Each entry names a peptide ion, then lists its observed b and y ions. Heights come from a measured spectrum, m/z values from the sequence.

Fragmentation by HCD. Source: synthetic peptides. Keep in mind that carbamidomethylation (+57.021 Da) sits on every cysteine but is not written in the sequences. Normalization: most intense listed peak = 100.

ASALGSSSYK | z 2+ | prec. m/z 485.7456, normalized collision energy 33
147.113 15 y1
159.076 20 b2
230.114 9 b3
310.176 15 y2
343.198 1 b4
371.193 3 y7++
397.208 9 y3
484.240 9 y4
571.272 15 y5
628.294 100 y6
741.378 41 y7
812.415 29 y8
899.447 10 y9

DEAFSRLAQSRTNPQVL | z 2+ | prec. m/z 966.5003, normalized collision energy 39
132.102 6 y1
245.077 100 b2
316.114 69 b3
456.282 14 y4
463.182 7 b4
631.318 11 b11++
706.315 20 b6
738.863 18 b13++
787.390 7 b14++
819.400 7 b7
844.466 25 y15++
851.419 8 b15++
890.437 14 b8
900.953 10 b16++
908.987 45 y16++
914.505 6 y8
1018.495 11 b9
1042.564 10 y9
1113.601 30 y10
1226.685 18 y11

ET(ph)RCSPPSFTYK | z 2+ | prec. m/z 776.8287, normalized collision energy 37
147.113 100 y1
310.176 94 y2
411.224 38 y3
558.292 12 y4
742.377 13 y6
839.430 40 y7

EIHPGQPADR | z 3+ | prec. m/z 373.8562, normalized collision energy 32
175.119 100 y1
181.095 6 y3++
229.622 22 y4++
290.146 28 y2
361.183 69 y3
380.193 23 b3
458.236 93 y4
643.316 2 y6
662.326 4 b6
740.369 3 y7